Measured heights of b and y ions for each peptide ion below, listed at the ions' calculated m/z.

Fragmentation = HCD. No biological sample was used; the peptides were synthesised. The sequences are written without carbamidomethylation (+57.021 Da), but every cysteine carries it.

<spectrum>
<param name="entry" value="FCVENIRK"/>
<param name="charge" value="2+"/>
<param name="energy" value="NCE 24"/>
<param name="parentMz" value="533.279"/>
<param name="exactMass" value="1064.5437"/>
<mz_values>147.1128 303.2139 308.1064 379.7296 407.1747 416.2980 459.7449 530.3409 536.2173 659.3835 758.4519 918.4825 919.4454</mz_values>
<intensity_values>5 6 59 6 13 4 44 17 6 46 100 10 11</intensity_values>
<annotation>"y1+" "y2+" "b2+" "y6++" "b3+" "y3+" "y7++" "y4+" "b4+" "y5+" "y6+" "y7+" "b7+"</annotation>
</spectrum>

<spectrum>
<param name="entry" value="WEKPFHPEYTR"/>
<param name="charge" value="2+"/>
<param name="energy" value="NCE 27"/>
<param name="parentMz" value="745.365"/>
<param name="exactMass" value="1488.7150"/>
<mz_values>175.1190 316.1292 439.2299 444.2242 523.7563 587.8038 652.3251 665.3253 802.3842 825.4042 949.4526 1046.5054 1174.6003</mz_values>
<intensity_values>4 20 4 4 16 60 8 32 12 12 8 100 8</intensity_values>
<annotation>"y1+" "b2+" "y3+" "b3+" "y8++" "y9++" "y10++" "y5+" "y6+" "b6+" "y7+" "y8+" "y9+"</annotation>
</spectrum>

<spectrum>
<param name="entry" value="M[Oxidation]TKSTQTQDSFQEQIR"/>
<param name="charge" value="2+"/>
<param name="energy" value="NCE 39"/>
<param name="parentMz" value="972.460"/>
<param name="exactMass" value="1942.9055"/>
<mz_values>175.1190 249.0903 288.2030 416.2616 545.3042 673.3628 820.4312 907.4632 1022.4902 1150.5487 1251.5964 1379.6550 1480.7026 1567.7347</mz_values>
<intensity_values>51 20 19 33 15 16 14 100 38 35 47 27 32 38</intensity_values>
<annotation>"y1+" "b2+" "y2+" "y3+" "y4+" "y5+" "y6+" "y7+" "y8+" "y9+" "y10+" "y11+" "y12+" "y13+"</annotation>
</spectrum>

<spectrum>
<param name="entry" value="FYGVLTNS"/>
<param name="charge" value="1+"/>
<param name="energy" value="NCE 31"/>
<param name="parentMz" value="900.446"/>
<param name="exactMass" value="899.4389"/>
<mz_values>220.0928 311.1390 321.1405 368.1605 434.2245 467.2289 681.3607</mz_values>
<intensity_values>21 52 11 100 8 23 4</intensity_values>
<annotation>"y2+" "b2+" "y3+" "b3+" "y4+" "b4+" "b6+"</annotation>
</spectrum>

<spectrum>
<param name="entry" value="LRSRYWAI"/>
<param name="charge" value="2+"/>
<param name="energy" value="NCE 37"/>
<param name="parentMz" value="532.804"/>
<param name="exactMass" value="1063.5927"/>
<mz_values>132.1019 203.1390 257.1664 270.1924 338.6981 431.7378 467.2563 476.2616 795.4148</mz_values>
<intensity_values>12 8 9 3 3 4 4 100 15</intensity_values>
<annotation>"y1+" "y2+" "b4++" "b2+" "b5++" "b6++" "b7++" "y7++" "y6+"</annotation>
</spectrum>

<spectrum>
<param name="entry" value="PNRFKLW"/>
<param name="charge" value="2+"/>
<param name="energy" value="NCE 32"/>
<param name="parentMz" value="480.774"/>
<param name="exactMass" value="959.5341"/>
<mz_values>205.0972 212.1030 318.1812 322.1874 368.2041 378.7294 446.2762 515.2725 643.3674 749.4457 756.4515 863.4886</mz_values>
<intensity_values>74 4 24 28 22 80 4 9 100 8 59 31</intensity_values>
<annotation>"y1+" "b2+" "y2+" "b5++" "b3+" "b6++" "y3+" "b4+" "b5+" "y5+" "b6+" "y6+"</annotation>
</spectrum>

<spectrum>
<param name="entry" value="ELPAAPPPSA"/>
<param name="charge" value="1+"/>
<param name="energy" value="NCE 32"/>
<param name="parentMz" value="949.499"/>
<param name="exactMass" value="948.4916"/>
<mz_values>274.1397 340.1867 371.1925 411.2238 468.2453 482.2609 539.2824 579.3137 707.3723</mz_values>
<intensity_values>13 3 46 2 100 3 3 2 2</intensity_values>
<annotation>"y3+" "b3+" "y4+" "b4+" "y5+" "b5+" "y6+" "b6+" "y8+"</annotation>
</spectrum>

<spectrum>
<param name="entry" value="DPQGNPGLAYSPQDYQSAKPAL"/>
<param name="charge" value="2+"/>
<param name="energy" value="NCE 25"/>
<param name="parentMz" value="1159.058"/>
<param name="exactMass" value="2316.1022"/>
<mz_values>213.0870 300.1918 341.1456 398.1670 428.2867 499.3239 512.2100 586.3559 609.2627 666.2842 714.4145 734.3594 779.3682 850.4053 877.4778 903.4570 960.4785 988.9893 992.5048 1013.4687 1053.0186 1093.5111 1100.5007 1101.5449 1217.6161 1304.6481 1467.7114 1538.7485</mz_values>
<intensity_values>3 29 7 12 18 6 100 15 4 9 8 3 40 32 10 61 7 5 5 32 11 6 23 15 35 31 9 9</intensity_values>
<annotation>"b2+" "y3+" "b3+" "b4+" "y4+" "y5+" "b5+" "y6+" "b6+" "b7+" "y7+" "y13++" "b8+" "b9+" "y8+" "y17++" "y18++" "y19++" "y9+" "b10+" "y20++" "b21++" "b11+" "y21++" "y11+" "y12+" "y13+" "y14+"</annotation>
</spectrum>

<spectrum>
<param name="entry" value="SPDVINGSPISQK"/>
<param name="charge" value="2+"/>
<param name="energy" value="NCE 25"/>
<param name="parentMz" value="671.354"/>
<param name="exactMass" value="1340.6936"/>
<mz_values>147.1128 185.0921 275.1714 300.1190 362.2034 399.1874 472.2640 475.2875 512.2715 572.3402 579.3117 626.3144 627.8381 659.3723 683.3359 716.3937 770.3679 830.4366 943.5208 980.5048 1042.5891 1067.5367 1157.6161 1195.5953</mz_values>
<intensity_values>8 11 5 57 25 93 3 1 42 31 2 15 22 13 5 46 8 100 88 8 12 1 13 2</intensity_values>
<annotation>"y1+" "b2+" "y2+" "b3+" "y3+" "b4+" "y9++" "y4+" "b5+" "y5+" "y11++" "b6+" "y12++" "y6+" "b7+" "y7+" "b8+" "y8+" "y9+" "b10+" "y10+" "b11+" "y11+" "b12+"</annotation>
</spectrum>

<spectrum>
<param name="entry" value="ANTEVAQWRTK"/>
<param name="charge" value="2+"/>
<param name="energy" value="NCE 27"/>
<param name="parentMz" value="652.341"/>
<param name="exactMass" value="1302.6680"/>
<mz_values>147.1128 186.0873 248.1605 287.1350 404.2616 416.1776 444.7561 509.2774 515.2460 559.8013 579.2885 586.2831 590.3409 616.8228 714.3417 718.3995 789.4366 888.5050 900.4210 1017.5476 1056.5221 1118.5953 1157.5698</mz_values>
<intensity_values>5 27 11 20 20 27 8 10 13 65 1 6 36 24 3 38 100 62 3 29 9 22 4</intensity_values>
<annotation>"y1+" "b2+" "y2+" "b3+" "y3+" "b4+" "y7++" "y8++" "b5+" "y9++" "b10++" "b6+" "y4+" "y10++" "b7+" "y5+" "y6+" "y7+" "b8+" "y8+" "b9+" "y9+" "b10+"</annotation>
</spectrum>

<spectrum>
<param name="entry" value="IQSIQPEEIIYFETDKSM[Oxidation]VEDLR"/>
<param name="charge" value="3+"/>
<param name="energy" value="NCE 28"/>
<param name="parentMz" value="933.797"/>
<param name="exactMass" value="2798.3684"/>
<mz_values>175.1190 242.1499 288.2030 329.1819 442.2660 570.3246 824.8798 865.4084 937.9639 993.5034 1002.4852 1108.5303 1115.5328 1179.5621 1236.1041 1279.6201 1338.6206 1485.6890 1648.7523</mz_values>
<intensity_values>8 48 32 32 4 8 4 4 4 8 4 4 100 24 12 52 8 8 8</intensity_values>
<annotation>"y1+" "b2+" "y2+" "b3+" "b4+" "b5+" "y13++" "y7+" "y15++" "y8+" "y16++" "y9+" "y18++" "y19++" "y20++" "y21++" "y11+" "y12+" "y13+"</annotation>
</spectrum>

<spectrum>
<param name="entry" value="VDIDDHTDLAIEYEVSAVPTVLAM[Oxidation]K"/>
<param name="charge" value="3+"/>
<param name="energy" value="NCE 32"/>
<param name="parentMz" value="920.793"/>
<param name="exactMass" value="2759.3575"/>
<mz_values>294.1482 365.1853 388.2227 478.2694 548.2513 577.3378 604.7933 669.3146 695.2995 775.4382 796.3472 815.3676 874.5067 911.3741 945.5438 1024.4581 1032.5758 1095.4952 1131.6442 1208.5793 1260.6868 1337.6219 1500.6853</mz_values>
<intensity_values>13 19 7 16 12 4 6 29 5 100 5 13 28 7 22 33 44 92 14 45 5 54 5</intensity_values>
<annotation>"y2+" "y3+" "y7++" "y4+" "b10++" "y5+" "b11++" "b12++" "b6+" "y7+" "b7+" "b14++" "y8+" "b8+" "y9+" "b9+" "y10+" "b10+" "y11+" "b11+" "y12+" "b12+" "b13+"</annotation>
</spectrum>